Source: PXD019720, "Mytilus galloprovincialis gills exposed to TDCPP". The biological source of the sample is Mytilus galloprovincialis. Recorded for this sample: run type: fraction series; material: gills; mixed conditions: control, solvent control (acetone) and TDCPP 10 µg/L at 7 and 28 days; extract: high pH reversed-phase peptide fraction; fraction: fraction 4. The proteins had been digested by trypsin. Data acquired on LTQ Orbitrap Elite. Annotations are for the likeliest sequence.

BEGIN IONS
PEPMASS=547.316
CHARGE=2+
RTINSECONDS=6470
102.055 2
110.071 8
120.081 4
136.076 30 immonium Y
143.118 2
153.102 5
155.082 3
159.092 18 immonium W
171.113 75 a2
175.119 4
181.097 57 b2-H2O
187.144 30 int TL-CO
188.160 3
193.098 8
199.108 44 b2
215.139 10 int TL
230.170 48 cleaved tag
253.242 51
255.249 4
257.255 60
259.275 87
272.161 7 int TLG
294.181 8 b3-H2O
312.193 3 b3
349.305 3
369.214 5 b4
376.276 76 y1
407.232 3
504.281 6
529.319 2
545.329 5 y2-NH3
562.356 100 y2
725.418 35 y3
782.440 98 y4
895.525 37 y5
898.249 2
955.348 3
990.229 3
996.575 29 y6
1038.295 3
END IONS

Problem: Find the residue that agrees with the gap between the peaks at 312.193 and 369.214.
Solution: The separation is 57.021, consistent with glycine (G) at residue mass 57.021.

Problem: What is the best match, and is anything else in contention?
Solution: PTLGYWK[+229.1629]
Estimated confidence: almost certain, 99%

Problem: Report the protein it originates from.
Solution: glutathione transferase (MGAL_10B052408, A0A8B6CC47), residues 2 to 8.

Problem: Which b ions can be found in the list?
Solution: b2, b3 and b4.

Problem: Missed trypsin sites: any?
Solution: Zero missed sites.

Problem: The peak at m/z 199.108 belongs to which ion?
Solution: The signal at m/z 199.108 is annotated b2: the first 2 residues (PT), charge 1+.